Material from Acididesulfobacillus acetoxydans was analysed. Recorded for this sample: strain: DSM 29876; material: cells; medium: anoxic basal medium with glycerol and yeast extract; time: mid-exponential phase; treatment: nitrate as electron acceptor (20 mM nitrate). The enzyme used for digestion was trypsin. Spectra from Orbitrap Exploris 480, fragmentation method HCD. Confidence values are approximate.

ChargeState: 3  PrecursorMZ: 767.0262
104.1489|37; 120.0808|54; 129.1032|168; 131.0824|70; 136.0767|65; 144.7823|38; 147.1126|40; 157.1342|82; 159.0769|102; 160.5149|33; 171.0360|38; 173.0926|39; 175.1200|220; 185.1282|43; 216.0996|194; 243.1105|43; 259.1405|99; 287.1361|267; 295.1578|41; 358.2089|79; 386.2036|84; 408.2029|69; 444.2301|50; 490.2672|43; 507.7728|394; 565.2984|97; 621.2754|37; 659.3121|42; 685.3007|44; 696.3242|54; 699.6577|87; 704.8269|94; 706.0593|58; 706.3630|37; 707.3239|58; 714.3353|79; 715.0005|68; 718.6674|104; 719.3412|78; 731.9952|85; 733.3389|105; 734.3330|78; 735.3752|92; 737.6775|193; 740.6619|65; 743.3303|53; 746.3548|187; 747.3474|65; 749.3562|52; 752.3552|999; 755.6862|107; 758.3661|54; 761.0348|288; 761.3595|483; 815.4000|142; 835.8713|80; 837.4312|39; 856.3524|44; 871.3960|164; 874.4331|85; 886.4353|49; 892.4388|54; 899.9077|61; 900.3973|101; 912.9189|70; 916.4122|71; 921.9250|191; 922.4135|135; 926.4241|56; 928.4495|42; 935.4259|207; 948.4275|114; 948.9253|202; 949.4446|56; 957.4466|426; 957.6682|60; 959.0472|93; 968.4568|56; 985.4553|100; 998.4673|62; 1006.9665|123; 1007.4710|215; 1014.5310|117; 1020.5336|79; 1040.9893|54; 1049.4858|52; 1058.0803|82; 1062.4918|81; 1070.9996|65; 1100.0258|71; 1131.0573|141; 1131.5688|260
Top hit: TGGAVATAFDQIDKAPEERER and a calcium ion in place of two protons (+37.947 Da), position not fixed by the fragments, fairly confident
Protein match: Elongation factor Tu (tuf, A0A8S0W6T7)
Organism: Acididesulfobacillus acetoxydans
Fragment assignments:
  120.0808 immonium F
  131.0824 a2
  159.0769 b2
  173.0926 internal-AT
  175.1200 y1
  216.0996 b3
  259.1405 a4
  287.1361 b4
  295.1578 y4++
  358.2089 a5
  386.2036 b5
  408.2029 y6++
  507.7728 y8++
  696.3242 y11-NH3++
  704.8269 y11++
  707.3239 b14++
  714.3353 y19+++
  734.3330 b15-NH3++
  761.0348 p-H2O+++
  761.3595 p-NH3+++
  815.4000 y6
  835.8713 y13++
  871.3960 y14++
  886.4353 y7
  912.9189 y15-H2O++
  921.9250 y15++
  948.4275 y16-H2O++
  948.9253 y16-NH3++
  957.4466 y16++
  998.4673 b19++
  1006.9665 y17++
  1007.4710 y17++ iso1
  1014.5310 y8
  1062.4918 y19-NH3++
  1070.9996 y19++